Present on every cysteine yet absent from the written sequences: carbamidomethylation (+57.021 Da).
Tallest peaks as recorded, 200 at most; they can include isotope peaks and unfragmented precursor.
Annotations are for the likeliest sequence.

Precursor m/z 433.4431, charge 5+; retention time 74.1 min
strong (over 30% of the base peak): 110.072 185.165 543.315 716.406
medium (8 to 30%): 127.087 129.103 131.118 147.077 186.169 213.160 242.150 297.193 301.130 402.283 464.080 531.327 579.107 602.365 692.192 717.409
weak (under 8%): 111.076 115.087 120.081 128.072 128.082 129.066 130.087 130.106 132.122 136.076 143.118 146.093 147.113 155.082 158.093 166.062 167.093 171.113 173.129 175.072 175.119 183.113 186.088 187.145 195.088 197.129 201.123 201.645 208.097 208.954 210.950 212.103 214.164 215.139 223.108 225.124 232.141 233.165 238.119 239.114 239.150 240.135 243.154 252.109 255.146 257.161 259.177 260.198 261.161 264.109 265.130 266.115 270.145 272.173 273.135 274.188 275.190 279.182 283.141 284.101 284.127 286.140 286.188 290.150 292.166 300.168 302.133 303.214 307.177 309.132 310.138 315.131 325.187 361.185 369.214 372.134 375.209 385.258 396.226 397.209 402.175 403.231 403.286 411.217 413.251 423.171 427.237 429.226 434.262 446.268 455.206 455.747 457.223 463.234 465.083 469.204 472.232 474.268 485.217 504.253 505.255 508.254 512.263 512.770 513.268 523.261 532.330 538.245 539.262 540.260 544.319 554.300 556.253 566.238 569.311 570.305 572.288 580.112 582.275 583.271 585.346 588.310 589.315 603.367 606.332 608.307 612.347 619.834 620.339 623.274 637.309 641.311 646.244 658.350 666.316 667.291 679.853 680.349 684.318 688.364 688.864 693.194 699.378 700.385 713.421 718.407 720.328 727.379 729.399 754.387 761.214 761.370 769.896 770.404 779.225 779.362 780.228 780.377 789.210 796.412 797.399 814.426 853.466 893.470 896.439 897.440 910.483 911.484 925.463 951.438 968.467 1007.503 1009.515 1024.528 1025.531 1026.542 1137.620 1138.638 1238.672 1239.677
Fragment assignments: 147.113 y1+ +K, 303.214 y2+ +R, 402.283 y3+ +V, 201.645 y3++, 531.327 y4+ +E, 602.365 y5+ +A, 716.406 y6+ +N, 853.466 y7+ +H, 427.237 y7++, 910.483 y8+ +G, 455.747 y8++, 1024.528 y9+ +N, 512.770 y9++, 1137.620 y10+ +I, 569.311 y10++, 1238.672 y11+ +T, 619.834 y11++, 688.364 y12++ +H, 769.896 y13++ +Y, 130.087 y1-NH3+, 286.188 y2-NH3+, 385.258 y3-NH3+, 257.161 y4-H2O++, 699.378 y6-NH3+, 1007.503 y9-NH3+, 504.253 y9-NH3++, 679.853 y12-NH3++, 129.103 a1+, 309.132 int NGH, 315.131 int NAE, 402.175 int YHT, 423.171 int NGHN, 429.226 int KYH, 110.072 imm. H, 136.076 imm. Y, 111.076 imm. H iso1, 130.106 a1+ iso1, 403.286 y3+ iso1, 513.268 y9++ iso1, 532.330 y4+ iso1, 603.367 y5+ iso1, 620.339 y11++ iso1, 680.349 y12-NH3++ iso1, 688.864 y12++ iso1, 700.385 y6-NH3+ iso1, 717.409 y6+ iso1, 718.407 y6+ iso2, 770.404 y13++ iso1, 911.484 y8+ iso1, 1025.531 y9+ iso1, 1026.542 y9+ iso2, 1239.677 y11+ iso1
Leading candidate: [Carbamyl]-IVLQKYHTINGHNAEVRK
Certainty: confident
Modifications: carbamylation on the N-terminus
Elemental formula: C95H155N31O27
Precursor error: +3.8 ppm
Bond coverage: 13 of 17
Organism: Homo sapiens
Stretches of unproven order: I1-K5

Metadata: Species of origin: Homo sapiens. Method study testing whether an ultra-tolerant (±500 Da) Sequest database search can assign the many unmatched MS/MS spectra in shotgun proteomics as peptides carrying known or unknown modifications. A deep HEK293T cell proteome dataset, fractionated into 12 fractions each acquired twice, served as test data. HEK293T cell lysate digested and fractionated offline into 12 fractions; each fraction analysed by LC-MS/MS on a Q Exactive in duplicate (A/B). The sample: strain: HEK293T; material: cells; method: Q Exactive, data-dependent MS/MS. Peptides were produced with trypsin as the protease. Ion dissociation was performed by HCD.